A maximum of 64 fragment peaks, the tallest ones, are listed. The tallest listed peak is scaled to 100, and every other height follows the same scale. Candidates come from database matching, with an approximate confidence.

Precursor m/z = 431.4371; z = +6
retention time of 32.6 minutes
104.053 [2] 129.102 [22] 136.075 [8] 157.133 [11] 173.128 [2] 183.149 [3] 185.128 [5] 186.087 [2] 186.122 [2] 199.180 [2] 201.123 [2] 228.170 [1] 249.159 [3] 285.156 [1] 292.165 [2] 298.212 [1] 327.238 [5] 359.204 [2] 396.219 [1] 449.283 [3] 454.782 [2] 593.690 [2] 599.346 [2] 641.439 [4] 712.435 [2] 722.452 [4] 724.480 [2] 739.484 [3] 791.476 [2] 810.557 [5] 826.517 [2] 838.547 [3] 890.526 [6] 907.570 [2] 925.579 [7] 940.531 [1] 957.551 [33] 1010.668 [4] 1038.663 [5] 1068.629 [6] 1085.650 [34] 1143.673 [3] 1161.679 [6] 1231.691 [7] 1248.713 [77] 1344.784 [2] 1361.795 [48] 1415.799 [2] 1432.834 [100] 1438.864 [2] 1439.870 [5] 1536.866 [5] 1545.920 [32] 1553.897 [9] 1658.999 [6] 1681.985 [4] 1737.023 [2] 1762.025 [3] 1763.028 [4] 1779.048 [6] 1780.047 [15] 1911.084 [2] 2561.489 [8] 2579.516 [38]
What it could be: {"KVVKVANVSLLALYKGKKERPRS": "99%"}
Calculated monoisotopic mass: 2582.5748 Da
Error: +1.6 ppm
Explained intensity: 72%
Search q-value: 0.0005
Species: Mus musculus
Neutral mass: 2582.579 Da
Ion assignments:
imm(Y): 136.075
int LA-CO: 157.133
int SL-CO: 173.128
int LA: 185.128
int AN: 186.087
int KG: 186.122
int SL: 201.123
b2: 228.170
int VAN: 285.156
int YK: 292.165
int LLA: 298.212
b3: 327.238
y3: 359.204
b9-NH3(2+): 454.782
b7-NH3: 722.452
b7: 739.484
a8: 810.557
b8: 838.547
b9-H2O: 907.570
b9: 925.579
y8-NH3: 940.531
y8: 957.551
a10: 1010.668
b10: 1038.663
y9-NH3: 1068.629
y9: 1085.650
y10-NH3: 1231.691
y10: 1248.713
y11: 1361.795
y12-NH3: 1415.799
y12: 1432.834
y13: 1545.920
y14: 1658.999

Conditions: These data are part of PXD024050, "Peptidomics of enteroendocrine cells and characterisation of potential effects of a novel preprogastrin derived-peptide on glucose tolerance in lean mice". The sample is from Mus musculus. Sample preparation did not include digestion with a protease. MS used: Q Exactive.